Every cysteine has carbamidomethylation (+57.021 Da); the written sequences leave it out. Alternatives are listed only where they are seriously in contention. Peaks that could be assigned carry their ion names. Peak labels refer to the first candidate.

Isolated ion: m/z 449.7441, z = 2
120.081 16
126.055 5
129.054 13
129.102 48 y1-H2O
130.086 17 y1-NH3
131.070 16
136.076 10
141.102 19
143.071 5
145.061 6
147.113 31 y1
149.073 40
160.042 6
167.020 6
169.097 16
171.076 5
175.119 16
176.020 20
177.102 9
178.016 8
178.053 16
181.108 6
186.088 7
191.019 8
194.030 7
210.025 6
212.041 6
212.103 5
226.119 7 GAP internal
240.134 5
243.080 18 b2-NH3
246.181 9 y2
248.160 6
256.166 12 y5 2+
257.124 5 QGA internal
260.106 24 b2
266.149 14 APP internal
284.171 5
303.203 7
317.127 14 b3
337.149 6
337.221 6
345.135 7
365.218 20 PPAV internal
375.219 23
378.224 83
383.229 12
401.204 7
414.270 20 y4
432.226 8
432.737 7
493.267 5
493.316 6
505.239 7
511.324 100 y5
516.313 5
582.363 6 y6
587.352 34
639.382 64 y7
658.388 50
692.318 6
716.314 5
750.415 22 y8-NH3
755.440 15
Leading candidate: MQGAPPAVK
Conf.: almost certain
Mods: none
Molecular formula: C39H67N11O11S
Backbone bonds with an ion: 6 of 8
Measured neutral mass: 897.474 Da
Stretches of unproven order: M1-Q2, P6-A7

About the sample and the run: The sample comes from Mus musculus. Anti-DICER or rabbit IgG immunoprecipitation from 17–18 dpp testis lysate, on-bead trypsin digestion; Easy-nLC1200 C18 nanoLC, 30 min gradient, Q Exactive HF-X data-dependent HCD top10; Mascot/Proteome Discoverer search. Sample details: material: testis lysate; time: 17-18 days postpartum; treatment: anti-DICER immunoprecipitation; extract: immunoprecipitate, on-bead trypsin digest. The proteins had been digested by trypsin. Instrument used: Q Exactive HF-X. Fragmentation used: HCD.